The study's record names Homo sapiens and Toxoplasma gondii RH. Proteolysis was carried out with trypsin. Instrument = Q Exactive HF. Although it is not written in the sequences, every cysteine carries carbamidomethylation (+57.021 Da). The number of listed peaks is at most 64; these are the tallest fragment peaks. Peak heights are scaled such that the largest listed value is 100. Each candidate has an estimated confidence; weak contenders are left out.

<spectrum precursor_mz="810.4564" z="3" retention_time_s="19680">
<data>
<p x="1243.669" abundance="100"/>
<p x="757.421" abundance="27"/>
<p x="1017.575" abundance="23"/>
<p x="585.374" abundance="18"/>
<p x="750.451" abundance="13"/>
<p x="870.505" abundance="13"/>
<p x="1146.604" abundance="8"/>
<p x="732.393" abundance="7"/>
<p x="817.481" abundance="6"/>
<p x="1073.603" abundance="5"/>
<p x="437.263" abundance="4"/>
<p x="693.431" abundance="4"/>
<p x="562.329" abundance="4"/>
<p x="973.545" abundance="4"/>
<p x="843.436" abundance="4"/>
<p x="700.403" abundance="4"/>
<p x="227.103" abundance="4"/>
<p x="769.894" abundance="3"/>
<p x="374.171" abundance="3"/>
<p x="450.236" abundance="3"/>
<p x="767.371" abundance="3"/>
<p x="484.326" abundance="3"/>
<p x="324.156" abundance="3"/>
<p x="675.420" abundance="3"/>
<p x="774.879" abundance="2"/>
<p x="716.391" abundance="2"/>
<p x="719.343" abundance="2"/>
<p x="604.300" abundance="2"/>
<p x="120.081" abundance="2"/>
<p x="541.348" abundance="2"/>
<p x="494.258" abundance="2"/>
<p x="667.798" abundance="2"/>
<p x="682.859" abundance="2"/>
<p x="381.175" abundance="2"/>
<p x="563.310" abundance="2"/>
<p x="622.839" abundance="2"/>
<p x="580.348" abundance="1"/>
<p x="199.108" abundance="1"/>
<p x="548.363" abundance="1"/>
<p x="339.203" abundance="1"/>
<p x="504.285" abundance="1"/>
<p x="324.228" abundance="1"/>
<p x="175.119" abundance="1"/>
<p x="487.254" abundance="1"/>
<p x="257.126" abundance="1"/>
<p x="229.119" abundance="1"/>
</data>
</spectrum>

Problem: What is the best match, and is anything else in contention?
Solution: QQPLLLGPPEIPEFLGDTPLVR [confident]

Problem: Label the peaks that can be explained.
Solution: 175.119: y(1); 484.326: y(4); 585.374: y(5); 700.403: y(6); 757.421: y(7); 870.505: y(8); 1017.575: y(9); 1243.669: y(11); 257.126: b(2); 580.348: b(5); 693.431: b(6); 750.451: b(7); 1073.603: b(10); 973.545: y(18)-NH3^2+; 450.236: b(4)-NH3; 675.420: b(6)-H2O; 199.108: int. TP; 227.103: int. PE; 324.156: int. PPE; 324.228: int. PLL; 339.203: int. QPL; 374.171: int. PEF; 381.175: int. GPPE; 487.254: int. IPEF; 120.081: imm(F)

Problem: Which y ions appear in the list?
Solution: y1, y4, y5, y6, y7, y8, y9 and y11.

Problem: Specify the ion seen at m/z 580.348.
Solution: The signal at m/z 580.348 is annotated b(5): the first 5 residues (QQPLL), charge 1+.

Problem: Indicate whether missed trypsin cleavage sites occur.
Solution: There are none.